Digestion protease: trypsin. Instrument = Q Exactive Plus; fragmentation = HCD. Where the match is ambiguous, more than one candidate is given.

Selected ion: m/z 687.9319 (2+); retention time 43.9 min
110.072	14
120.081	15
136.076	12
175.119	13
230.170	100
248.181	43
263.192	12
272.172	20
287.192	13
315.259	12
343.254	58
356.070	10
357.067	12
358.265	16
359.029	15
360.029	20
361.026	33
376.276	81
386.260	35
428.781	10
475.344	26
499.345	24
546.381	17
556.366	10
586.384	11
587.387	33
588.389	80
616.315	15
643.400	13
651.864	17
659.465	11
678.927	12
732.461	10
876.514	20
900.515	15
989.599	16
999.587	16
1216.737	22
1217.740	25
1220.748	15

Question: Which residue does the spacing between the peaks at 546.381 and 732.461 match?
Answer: A difference of 186.080 is observed; it matches tryptophan (W), residue mass 186.079.

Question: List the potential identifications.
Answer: (+229.16)-GVLGSWAVK(+229.16) - 99%

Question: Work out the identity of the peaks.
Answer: y1 (376.276), y2 (475.344), y3 (546.381), y4 (732.461), y6 (876.514), y7 (989.599), b1 (287.192), b2 (386.260), b3 (499.345), b4 (556.366), b5 (643.400), b7 (900.515), b8 (999.587), a2 (358.265), precursor-H2O++ (678.927), cleaved tag (230.170)